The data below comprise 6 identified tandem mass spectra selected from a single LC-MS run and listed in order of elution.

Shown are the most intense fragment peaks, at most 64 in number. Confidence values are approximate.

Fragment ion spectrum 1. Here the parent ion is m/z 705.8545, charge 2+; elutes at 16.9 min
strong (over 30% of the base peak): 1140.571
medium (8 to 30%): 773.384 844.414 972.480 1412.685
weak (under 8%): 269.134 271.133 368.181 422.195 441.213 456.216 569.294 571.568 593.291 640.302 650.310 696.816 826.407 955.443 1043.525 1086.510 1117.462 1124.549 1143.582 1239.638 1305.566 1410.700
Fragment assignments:
773.384,y7
844.414,y8
972.480,y9
1043.525,y10
1140.571,y11
1239.638,y12
826.407,y8-H2O
422.195,b5-NH3
1410.700,p
Sequence: NGVPAQAPASNAWK
Conf.: 0.90

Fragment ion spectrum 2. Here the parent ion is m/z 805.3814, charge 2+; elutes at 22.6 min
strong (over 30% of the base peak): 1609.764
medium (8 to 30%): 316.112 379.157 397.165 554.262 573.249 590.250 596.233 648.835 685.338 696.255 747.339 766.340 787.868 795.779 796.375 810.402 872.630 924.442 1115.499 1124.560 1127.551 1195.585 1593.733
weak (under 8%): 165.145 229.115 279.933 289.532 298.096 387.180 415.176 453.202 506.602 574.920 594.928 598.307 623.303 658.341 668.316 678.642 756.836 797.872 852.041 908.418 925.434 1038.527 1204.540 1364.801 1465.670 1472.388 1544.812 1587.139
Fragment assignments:
810.402,y8
924.442,y9
1124.560,y11
1195.585,y12
598.307,y12++
316.112,b3
415.176,b4
573.249,b6
1204.540,b12
554.262,y11-NH3++
397.165,b4-H2O
668.316,b7-H2O
796.375,p-H2O++
1609.764,p
Sequence: EGEVASLNSSMVASTK
Conf.: 0.90

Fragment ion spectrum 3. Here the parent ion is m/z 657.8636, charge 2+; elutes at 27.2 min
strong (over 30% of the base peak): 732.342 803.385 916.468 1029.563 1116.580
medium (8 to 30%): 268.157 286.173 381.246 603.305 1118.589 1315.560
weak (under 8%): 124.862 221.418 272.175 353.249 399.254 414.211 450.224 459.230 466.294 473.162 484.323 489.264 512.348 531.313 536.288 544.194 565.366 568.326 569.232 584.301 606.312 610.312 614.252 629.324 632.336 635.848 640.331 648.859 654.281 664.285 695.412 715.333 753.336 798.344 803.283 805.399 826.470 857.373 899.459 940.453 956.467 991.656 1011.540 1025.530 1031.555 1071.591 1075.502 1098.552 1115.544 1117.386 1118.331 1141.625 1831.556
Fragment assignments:
489.264,y4
603.305,y5
732.342,y6
803.385,y7
916.468,y8
1029.563,y9
1116.580,y10
286.173,b3
399.254,b4
512.348,b5
826.470,b8
715.333,y6-NH3
899.459,y8-NH3
450.224,y8-NH3++
1011.540,y9-H2O
1098.552,y10-H2O
381.246,b4-H2O
565.366,b6-H2O
648.859,p-H2O++
473.162,int(ENND)
Sequence: VVSLLAENNDLK
Conf.: 0.99

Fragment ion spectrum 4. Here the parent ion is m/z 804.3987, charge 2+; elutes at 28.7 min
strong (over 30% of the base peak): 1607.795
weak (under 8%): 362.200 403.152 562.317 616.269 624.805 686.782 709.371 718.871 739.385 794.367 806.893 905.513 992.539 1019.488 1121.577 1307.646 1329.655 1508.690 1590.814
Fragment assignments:
362.200,y4
562.317,y6
905.513,y9
992.539,y10
1121.577,y11
1307.646,y12
616.269,b5
709.371,y13-H2O++
1607.795,p
Sequence: GDKWESPVFSIGSAK
Conf.: 0.90

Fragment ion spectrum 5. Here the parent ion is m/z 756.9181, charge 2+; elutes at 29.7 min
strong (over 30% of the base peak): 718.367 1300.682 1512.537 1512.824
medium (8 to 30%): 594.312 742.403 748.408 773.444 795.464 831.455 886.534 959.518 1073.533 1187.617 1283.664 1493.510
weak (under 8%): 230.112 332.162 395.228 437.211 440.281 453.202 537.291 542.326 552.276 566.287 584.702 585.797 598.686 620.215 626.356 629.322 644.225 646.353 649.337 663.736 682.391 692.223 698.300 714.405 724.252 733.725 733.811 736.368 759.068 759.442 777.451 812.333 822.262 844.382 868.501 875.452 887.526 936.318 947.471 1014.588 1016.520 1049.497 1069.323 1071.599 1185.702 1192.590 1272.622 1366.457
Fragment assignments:
718.367,y6
831.455,y7
959.518,y9
1016.520,y10
537.291,y11++
1187.617,y12
594.312,y12++
1300.682,y13
440.281,b4
682.391,b8
795.464,b9
629.322,y5-H2O
585.797,y12-NH3++
1283.664,y13-NH3
777.451,b9-H2O
748.408,p-NH3++
Sequence: LVLNGGGAIAEETLR
Conf.: 0.99

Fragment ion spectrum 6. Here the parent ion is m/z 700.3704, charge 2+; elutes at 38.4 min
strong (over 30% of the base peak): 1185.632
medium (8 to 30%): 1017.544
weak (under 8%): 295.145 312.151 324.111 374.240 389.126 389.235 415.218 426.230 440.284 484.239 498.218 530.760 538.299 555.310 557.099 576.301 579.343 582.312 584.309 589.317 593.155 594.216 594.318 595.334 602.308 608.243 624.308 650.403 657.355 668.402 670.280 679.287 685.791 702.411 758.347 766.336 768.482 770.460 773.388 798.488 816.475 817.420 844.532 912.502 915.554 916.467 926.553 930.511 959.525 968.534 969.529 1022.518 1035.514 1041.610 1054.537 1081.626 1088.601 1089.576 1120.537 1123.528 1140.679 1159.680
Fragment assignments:
389.235,y3
589.317,y5
702.411,y6
930.511,y8
1017.544,y9
1088.601,y10
1185.632,y11
312.151,b3
912.502,y8-H2O
584.309,y11-H2O++
484.239,int(PASDL)
Sequence: DVPASDLLAELEK
Conf.: 0.99

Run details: Taxonomy: Periconia digitata. Proteomic data were generated to support genome annotation of the fungus Periconia digitata, grown in several liquid media. Mycelium proteins were extracted sequentially with different buffers and analysed by LC-MS/MS. Sample conditions: strain: Y3 (CNCM I-4278); material: mycelium. Digested with trypsin. Measured on timsTOF Pro.